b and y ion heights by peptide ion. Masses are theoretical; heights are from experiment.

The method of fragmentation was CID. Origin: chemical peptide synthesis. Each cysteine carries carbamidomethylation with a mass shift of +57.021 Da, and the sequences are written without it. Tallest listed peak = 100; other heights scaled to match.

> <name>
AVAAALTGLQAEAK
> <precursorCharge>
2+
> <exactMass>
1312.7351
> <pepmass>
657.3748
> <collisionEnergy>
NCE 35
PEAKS
(218.150 | 12) "y2",
(242.150 | 9) "b3",
(313.187 | 9) "b4",
(347.193 | 9) "y3",
(384.224 | 23) "b5",
(409.224 | 2) "y8^2+",
(418.230 | 28) "y4",
(465.766 | 3) "y9^2+",
(497.308 | 40) "b6",
(501.285 | 3) "y10^2+",
(546.288 | 24) "y5",
(572.322 | 18) "y12^2+",
(598.356 | 67) "b7",
(716.394 | 100) "y7",
(768.461 | 18) "b9",
(817.441 | 60) "y8",
(896.520 | 27) "b10",
(930.525 | 30) "y9",
(967.557 | 21) "b11",
(1001.563 | 10) "y10",
(1072.600 | 8) "y11",
(1096.600 | 60) "b12",
(1143.637 | 7) "y12",
(1167.637 | 22) "b13"
END

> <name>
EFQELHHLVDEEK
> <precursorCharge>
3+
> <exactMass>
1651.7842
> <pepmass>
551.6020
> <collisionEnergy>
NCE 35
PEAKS
(203.103 | 1) "y3^2+",
(276.155 | 63) "y2",
(277.118 | 9) "b2",
(366.692 | 8) "y6^2+",
(405.177 | 13) "b3",
(405.198 | 13) "y3",
(435.222 | 7) "y7^2+",
(503.751 | 43) "y8^2+",
(517.756 | 7) "b8^2+",
(520.225 | 8) "y4",
(534.219 | 5) "b4",
(560.293 | 30) "y9^2+",
(567.291 | 3) "b9^2+",
(619.293 | 17) "y5",
(624.804 | 58) "b10^2+",
(624.815 | 58) "y10^2+",
(647.304 | 1) "b5",
(689.325 | 100) "b11^2+",
(732.377 | 7) "y6",
(753.847 | 18) "b12^2+",
(762.378 | 1) "y12^2+",
(784.362 | 1) "b6",
(869.436 | 4) "y7",
(921.421 | 1) "b7"
END

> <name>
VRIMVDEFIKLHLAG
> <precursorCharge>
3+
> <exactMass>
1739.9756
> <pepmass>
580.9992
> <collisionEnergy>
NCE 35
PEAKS
(185.134 | 2) "b3^2+",
(199.113 | 1) "y4^2+",
(256.177 | 1) "b2",
(260.160 | 2) "y3",
(300.189 | 2) "b5^2+",
(357.702 | 1) "b6^2+",
(369.261 | 4) "b3",
(376.245 | 4) "y7^2+",
(397.219 | 7) "y4",
(422.223 | 6) "b7^2+",
(449.779 | 6) "y8^2+",
(495.758 | 39) "b8^2+",
(500.301 | 9) "b4",
(510.303 | 14) "y5",
(514.300 | 25) "y9^2+",
(552.299 | 9) "b9^2+",
(571.814 | 14) "y10^2+",
(599.370 | 5) "b5",
(616.347 | 2) "b10^2+",
(621.348 | 1) "y11^2+",
(638.398 | 9) "y6",
(672.889 | 9) "b11^2+",
(714.397 | 17) "b6",
(741.419 | 100) "b12^2+",
(743.410 | 4) "y13^2+",
(751.482 | 13) "y7",
(797.961 | 15) "b13^2+",
(821.461 | 1) "y14^2+",
(833.479 | 3) "b14^2+",
(843.439 | 20) "b7",
(898.551 | 2) "y8",
(990.508 | 12) "b8",
(1027.594 | 1) "y9",
(1103.592 | 4) "b9",
(1142.620 | 1) "y10",
(1344.771 | 1) "b11"
END

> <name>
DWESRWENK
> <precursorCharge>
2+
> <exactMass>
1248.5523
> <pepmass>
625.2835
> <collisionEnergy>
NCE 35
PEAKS
(261.156 | 14) "y2",
(302.114 | 8) "b2",
(390.198 | 1) "y3",
(410.209 | 6) "y6^2+",
(430.688 | 1) "b6^2+",
(431.156 | 2) "b3",
(474.730 | 5) "y7^2+",
(495.209 | 1) "b7^2+",
(518.188 | 1) "b4",
(567.770 | 100) "y8^2+",
(576.278 | 6) "y4",
(674.289 | 8) "b5",
(732.379 | 2) "y5",
(819.411 | 15) "y6",
(860.369 | 5) "b6",
(948.453 | 13) "y7",
(989.411 | 41) "b7",
(1103.454 | 11) "b8"
END

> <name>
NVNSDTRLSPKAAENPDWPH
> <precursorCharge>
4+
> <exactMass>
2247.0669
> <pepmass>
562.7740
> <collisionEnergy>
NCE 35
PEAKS
(214.119 | 56) "b2",
(253.130 | 13) "y2",
(277.622 | 1) "y4^2+",
(326.148 | 83) "y5^2+",
(328.162 | 8) "b3",
(383.169 | 10) "y6^2+",
(394.188 | 4) "b7^2+",
(404.883 | 2) "b11^3+",
(415.194 | 4) "b4",
(421.204 | 6) "y11^3+",
(428.562 | 1) "b12^3+",
(439.209 | 35) "y3",
(447.691 | 2) "y7^2+",
(450.214 | 1) "y12^3+",
(450.730 | 3) "b8^2+",
(452.241 | 1) "b13^3+",
(487.909 | 4) "y13^3+",
(494.246 | 24) "b9^2+",
(495.255 | 12) "b14^3+",
(518.728 | 14) "y9^2+",
(530.221 | 66) "b5",
(533.269 | 43) "b15^3+",
(539.943 | 23) "y14^3+",
(542.773 | 7) "b10^2+",
(554.236 | 82) "y4",
(573.625 | 100) "y15^3+",
(603.962 | 14) "b17^3+",
(611.967 | 23) "y16^3+",
(631.268 | 37) "b6",
(631.302 | 37) "y11^2+",
(640.978 | 92) "y17^3+",
(651.289 | 64) "y5",
(665.989 | 5) "b18^3+",
(674.818 | 4) "y12^2+",
(698.340 | 6) "b19^3+",
(712.015 | 54) "y19^3+",
(731.360 | 16) "y13^2+",
(742.379 | 29) "b14^2+",
(765.331 | 33) "y6",
(787.369 | 4) "b7",
(799.400 | 70) "b15^2+",
(809.410 | 1) "y14^2+",
(859.934 | 1) "y15^2+",
(894.374 | 4) "y7",
(900.453 | 3) "b8",
(905.440 | 10) "b17^2+",
(917.448 | 1) "y16^2+",
(965.411 | 1) "y8",
(987.485 | 4) "b9",
(998.480 | 1) "b18^2+",
(1036.448 | 2) "y9",
(1047.006 | 1) "b19^2+",
(1084.538 | 1) "b10"
END

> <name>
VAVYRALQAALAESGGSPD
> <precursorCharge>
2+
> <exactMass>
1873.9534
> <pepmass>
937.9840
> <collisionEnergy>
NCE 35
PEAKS
(270.181 | 1) "b3",
(318.130 | 4) "y3",
(375.151 | 1) "y4",
(432.173 | 4) "y5",
(433.245 | 1) "b4",
(486.785 | 1) "b9^2+",
(519.205 | 32) "y6",
(522.303 | 1) "b10^2+",
(578.846 | 3) "b11^2+",
(589.346 | 6) "b5",
(614.364 | 4) "b12^2+",
(648.247 | 31) "y7",
(660.383 | 4) "b6",
(678.885 | 8) "b13^2+",
(719.284 | 45) "y8",
(722.401 | 6) "b14^2+",
(750.912 | 1) "b15^2+",
(773.467 | 22) "b7",
(779.423 | 9) "b16^2+",
(803.397 | 3) "y16^2+",
(832.368 | 37) "y9",
(852.931 | 3) "y17^2+",
(871.465 | 3) "b18^2+",
(901.525 | 36) "b8",
(903.405 | 22) "y10",
(972.562 | 32) "b9",
(974.443 | 23) "y11",
(1043.600 | 57) "b10",
(1102.501 | 13) "y12",
(1156.684 | 100) "b11",
(1215.585 | 2) "y13",
(1227.721 | 67) "b12",
(1286.622 | 2) "y14",
(1356.763 | 71) "b13",
(1442.723 | 1) "y15",
(1443.795 | 15) "b14",
(1500.817 | 5) "b15",
(1557.838 | 7) "b16",
(1605.787 | 1) "y16",
(1644.870 | 41) "b17",
(1704.855 | 1) "y17"
END

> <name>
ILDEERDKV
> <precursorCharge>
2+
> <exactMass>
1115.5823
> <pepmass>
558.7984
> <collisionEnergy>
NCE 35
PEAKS
(227.175 | 32) "b2",
(246.181 | 14) "y2",
(259.158 | 1) "y4^2+",
(342.202 | 40) "b3",
(361.208 | 5) "y3",
(388.201 | 15) "y6^2+",
(436.211 | 8) "b7^2+",
(445.714 | 63) "y7^2+",
(471.245 | 7) "b4",
(500.259 | 61) "b8^2+",
(502.256 | 74) "y8^2+",
(517.309 | 19) "y4",
(600.288 | 4) "b5",
(646.352 | 18) "y5",
(756.389 | 8) "b6",
(775.394 | 31) "y6",
(871.416 | 28) "b7",
(890.421 | 100) "y7",
(999.511 | 4) "b8",
(1003.505 | 8) "y8"
END

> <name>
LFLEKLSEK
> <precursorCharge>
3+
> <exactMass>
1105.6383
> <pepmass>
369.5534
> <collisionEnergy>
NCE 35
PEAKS
(147.113 | 1) "y1",
(182.097 | 1) "y3^2+",
(238.639 | 1) "y4^2+",
(261.160 | 12) "b2",
(276.155 | 1) "y2",
(302.687 | 1) "y5^2+",
(316.194 | 1) "b5^2+",
(363.187 | 1) "y3",
(374.244 | 1) "b3",
(423.750 | 100) "y7^2+",
(476.271 | 1) "y4",
(480.774 | 1) "b8^2+",
(497.284 | 28) "y8^2+",
(503.286 | 1) "b4",
(604.366 | 2) "y5",
(631.381 | 1) "b5",
(733.409 | 1) "y6",
(744.465 | 1) "b6",
(831.497 | 1) "b7",
(846.493 | 1) "y7"
END

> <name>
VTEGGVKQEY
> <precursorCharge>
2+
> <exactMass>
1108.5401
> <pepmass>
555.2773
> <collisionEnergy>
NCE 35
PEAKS
(182.081 | 35) "y1",
(201.123 | 22) "b2",
(311.124 | 11) "y2",
(330.166 | 4) "b3",
(333.676 | 1) "y5^2+",
(336.190 | 1) "b7^2+",
(387.187 | 8) "b4",
(400.219 | 6) "b8^2+",
(439.182 | 9) "y3",
(444.209 | 10) "b5",
(464.740 | 69) "b9^2+",
(505.743 | 23) "y9^2+",
(543.277 | 13) "b6",
(567.277 | 73) "y4",
(666.346 | 15) "y5",
(671.372 | 17) "b7",
(723.367 | 27) "y6",
(780.389 | 65) "y7",
(799.431 | 64) "b8",
(909.431 | 78) "y8",
(928.473 | 100) "b9",
(1010.479 | 11) "y9"
END

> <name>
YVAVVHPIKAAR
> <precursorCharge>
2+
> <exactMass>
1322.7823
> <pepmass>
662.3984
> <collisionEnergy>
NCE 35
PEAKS
(246.156 | 1) "y2",
(263.139 | 17) "b2",
(317.193 | 5) "y3",
(328.216 | 3) "y6^2+",
(334.176 | 26) "b3",
(335.190 | 4) "b6^2+",
(396.746 | 10) "y7^2+",
(433.245 | 28) "b4",
(440.258 | 1) "b8^2+",
(445.288 | 5) "y4",
(446.280 | 7) "y8^2+",
(495.814 | 15) "y9^2+",
(504.305 | 6) "b9^2+",
(531.333 | 59) "y10^2+",
(532.313 | 12) "b5",
(539.824 | 1) "b10^2+",
(558.372 | 3) "y5",
(575.343 | 1) "b11^2+",
(580.867 | 8) "y11^2+",
(655.425 | 91) "y6",
(669.372 | 11) "b6",
(766.425 | 1) "b7",
(792.484 | 100) "y7",
(879.509 | 2) "b8",
(891.552 | 57) "y8",
(990.621 | 8) "y9",
(1007.604 | 2) "b9",
(1061.658 | 16) "y10",
(1078.641 | 1) "b10",
(1149.678 | 5) "b11",
(1160.726 | 1) "y11"
END

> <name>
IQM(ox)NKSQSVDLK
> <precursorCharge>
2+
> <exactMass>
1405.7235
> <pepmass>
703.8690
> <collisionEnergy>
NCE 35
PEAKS
(242.150 | 18) "b2",
(260.197 | 59) "y2",
(345.195 | 1) "y6^2+",
(359.681 | 1) "b6^2+",
(375.224 | 17) "y3",
(389.185 | 6) "b3",
(423.711 | 1) "b7^2+",
(452.759 | 1) "y8^2+",
(474.292 | 5) "y4",
(503.228 | 6) "b4",
(516.761 | 3) "b9^2+",
(561.324 | 16) "y5",
(574.274 | 21) "b10^2+",
(583.298 | 22) "y10^2+",
(630.816 | 9) "b11^2+",
(631.323 | 14) "b5",
(647.327 | 19) "y11^2+",
(689.383 | 12) "y6",
(718.355 | 4) "b6",
(776.415 | 45) "y7",
(846.414 | 10) "b7",
(904.510 | 10) "y8",
(933.446 | 5) "b8",
(1018.553 | 19) "y9",
(1032.514 | 16) "b9",
(1147.541 | 100) "b10",
(1165.588 | 18) "y10",
(1260.625 | 11) "b11"
END

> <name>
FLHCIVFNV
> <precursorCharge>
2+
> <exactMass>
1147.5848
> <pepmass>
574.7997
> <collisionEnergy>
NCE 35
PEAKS
(232.129 | 22) "y2",
(261.160 | 1) "b2",
(336.170 | 1) "b5^2+",
(379.198 | 41) "y3",
(385.705 | 1) "b6^2+",
(398.219 | 4) "b3",
(459.239 | 5) "b7^2+",
(478.266 | 13) "y4",
(501.266 | 1) "y8^2+",
(516.260 | 100) "b8^2+",
(558.249 | 8) "b4",
(591.350 | 1) "y5",
(671.333 | 21) "b5",
(751.381 | 2) "y6",
(770.402 | 84) "b6",
(888.440 | 2) "y7",
(917.470 | 56) "b7",
(1001.524 | 1) "y8",
(1031.513 | 8) "b8"
END

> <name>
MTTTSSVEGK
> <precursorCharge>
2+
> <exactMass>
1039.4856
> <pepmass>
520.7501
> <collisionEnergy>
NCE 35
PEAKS
(147.113 | 1) "y1",
(204.134 | 6) "y2",
(233.095 | 23) "b2",
(260.142 | 1) "y5^2+",
(303.658 | 1) "y6^2+",
(333.177 | 5) "y3",
(334.143 | 2) "b3",
(404.706 | 6) "y8^2+",
(432.245 | 4) "y4",
(435.191 | 3) "b4",
(455.230 | 2) "y9^2+",
(606.309 | 22) "y6",
(609.255 | 1) "b6",
(707.357 | 23) "y7",
(708.323 | 8) "b7",
(808.405 | 100) "y8",
(837.366 | 4) "b8",
(894.387 | 1) "b9",
(909.452 | 23) "y9"
END